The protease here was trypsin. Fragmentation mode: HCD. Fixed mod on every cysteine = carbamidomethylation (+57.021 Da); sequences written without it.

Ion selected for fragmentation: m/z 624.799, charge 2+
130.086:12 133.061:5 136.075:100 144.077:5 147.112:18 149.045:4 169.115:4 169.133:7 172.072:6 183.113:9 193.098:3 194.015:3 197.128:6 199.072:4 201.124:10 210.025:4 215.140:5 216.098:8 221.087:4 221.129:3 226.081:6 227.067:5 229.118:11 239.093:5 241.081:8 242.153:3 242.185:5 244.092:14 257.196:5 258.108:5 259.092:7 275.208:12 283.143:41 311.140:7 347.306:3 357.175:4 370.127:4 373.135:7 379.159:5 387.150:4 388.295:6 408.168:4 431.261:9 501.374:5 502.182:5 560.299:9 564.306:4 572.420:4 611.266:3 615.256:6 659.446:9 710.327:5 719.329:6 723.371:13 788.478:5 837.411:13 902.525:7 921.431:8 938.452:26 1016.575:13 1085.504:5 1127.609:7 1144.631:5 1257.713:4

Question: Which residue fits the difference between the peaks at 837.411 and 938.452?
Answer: They sit 101.041 apart, and that matches threonine (T) (residue mass 101.048).

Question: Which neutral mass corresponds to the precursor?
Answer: 1247.583 Da, obtained as 2 × (m/z − 1.00728).

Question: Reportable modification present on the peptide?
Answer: No modification to report.

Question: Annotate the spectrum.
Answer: y1+ +K = 147.112, y4+ +NGI = 431.261, y5+ +E = 560.299, y6+ +Y = 723.371, y7+ +N = 837.411, y8+ +T = 938.452, b2+ +YF = 311.140, y1-NH3+ = 130.086, y2-H2O+ = 242.185, y8-NH3+ = 921.431, a2+ = 283.143, internal NG-CO = 144.077, internal NG = 172.072, internal TN = 216.098, internal EN-H2O = 226.081, internal EN = 244.092, internal TNY = 379.159, Y immonium = 136.075

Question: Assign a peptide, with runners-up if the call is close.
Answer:
#1 YFTNYENGIK [0.99]

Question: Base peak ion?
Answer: At m/z 136.075 the ion is Y immonium, which denotes the immonium ion of tyrosine.

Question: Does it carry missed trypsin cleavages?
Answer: Count: 0.

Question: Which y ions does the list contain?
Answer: y1, y4, y5, y6, y7 and y8.